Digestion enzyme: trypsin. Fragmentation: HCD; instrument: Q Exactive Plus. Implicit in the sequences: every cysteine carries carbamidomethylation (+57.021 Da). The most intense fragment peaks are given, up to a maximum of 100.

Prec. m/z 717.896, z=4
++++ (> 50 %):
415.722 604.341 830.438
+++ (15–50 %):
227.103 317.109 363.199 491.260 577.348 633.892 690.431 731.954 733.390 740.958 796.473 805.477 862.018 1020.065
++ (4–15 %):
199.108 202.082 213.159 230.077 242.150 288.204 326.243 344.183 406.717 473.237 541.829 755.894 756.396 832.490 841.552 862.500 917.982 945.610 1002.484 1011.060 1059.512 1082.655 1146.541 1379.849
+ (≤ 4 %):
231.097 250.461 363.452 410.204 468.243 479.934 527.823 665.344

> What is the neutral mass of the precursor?
The calculation (m/z − 1.00728) × 4 returns 2867.555 Da.

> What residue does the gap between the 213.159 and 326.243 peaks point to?
Gap 113.084: leucine or isoleucine (L/I), residue mass 113.084.

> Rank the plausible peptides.
1. VLIVAHGAAIHALLTEISGGDPELQSTR: 99%

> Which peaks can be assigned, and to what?
199.108 is PE-CO internal, 202.082 is SGG internal, 213.159 is b2, 227.103 is PE internal, 230.077 is GGD internal, 231.097 is TE internal, 242.150 is LQ internal, 317.109 is SGGD internal, 326.243 is b3, 344.183 is LTE internal, 363.199 is y3, 406.717 is y7-H2O++, 415.722 is y7++, 468.243 is PELQ internal, 473.237 is y8++, 491.260 is y4, 541.829 is b11++, 577.348 is b12++, 604.341 is y5, 633.892 is b13++, 690.431 is b7, 731.954 is b15-H2O++, 733.390 is y6, 740.958 is b15++, 796.473 is b16-H2O++, 805.477 is b16++, 830.438 is y7, 832.490 is b9, 862.018 is b17++, 1002.484 is y9, 1011.060 is b21-H2O++, 1020.065 is b21++, 1059.512 is y10, 1082.655 is b11, 1146.541 is y11, 1379.849 is b14

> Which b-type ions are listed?
b2, b3, b7, b9, b11, b12, b13, b14, b15, b16, b17 and b21.

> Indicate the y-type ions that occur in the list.
y3, y4, y5, y6, y7, y8, y9, y10 and y11.

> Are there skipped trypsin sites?
Zero missed sites.